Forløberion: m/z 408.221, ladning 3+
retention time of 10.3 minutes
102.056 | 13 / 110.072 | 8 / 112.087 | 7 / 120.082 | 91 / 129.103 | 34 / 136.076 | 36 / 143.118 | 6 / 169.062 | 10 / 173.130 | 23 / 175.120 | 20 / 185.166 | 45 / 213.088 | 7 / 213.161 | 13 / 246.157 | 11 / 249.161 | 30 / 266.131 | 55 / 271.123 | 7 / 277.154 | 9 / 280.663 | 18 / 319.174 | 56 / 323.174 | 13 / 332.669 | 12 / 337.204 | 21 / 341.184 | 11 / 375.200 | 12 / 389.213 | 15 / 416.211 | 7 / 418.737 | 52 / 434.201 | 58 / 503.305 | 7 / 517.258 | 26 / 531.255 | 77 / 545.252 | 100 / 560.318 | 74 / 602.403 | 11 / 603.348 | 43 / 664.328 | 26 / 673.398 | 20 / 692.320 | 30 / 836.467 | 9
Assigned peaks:
175.120,y1+
246.157,y2+
375.200,y3+
560.318,y5+
280.663,y5++
673.398,y6+
337.204,y6++
836.467,y7+
418.737,y7++
169.062,b2-H2O+
102.056,a1+
112.087,immonium R-NH3
136.076,immonium Y
Top hit: EGSIYIGKEAR
P(correct): 0.99
Runners-up: -
Modifications: none | Calculated monoisotopic mass: 1221.6354 Da | Explained intensity: 27% | Cleavages seen: 6 of 10 | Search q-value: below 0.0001 | Taxon: Acididesulfobacillus acetoxydans | Observed mass: 1221.641 Da
Probable second peptide in the scan: MRAGEFPDGSR (3+, m/z 408.19): y3+ 319.174, b4+ 416.211, y4+ 434.201, y5+ 531.255, b5+ 545.252, b6+ 692.320

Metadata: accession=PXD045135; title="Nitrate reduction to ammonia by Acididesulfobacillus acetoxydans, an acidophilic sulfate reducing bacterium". The sample was prepared from Acididesulfobacillus acetoxydans. Sample conditions: strain: DSM 29876; material: cells; medium: anoxic basal medium with glycerol and yeast extract; time: mid-exponential phase; treatment: nitrate as electron acceptor (20 mM nitrate). Digestion was done with trypsin. Spectra were acquired by HCD fragmentation; the instrument was Orbitrap Exploris 480.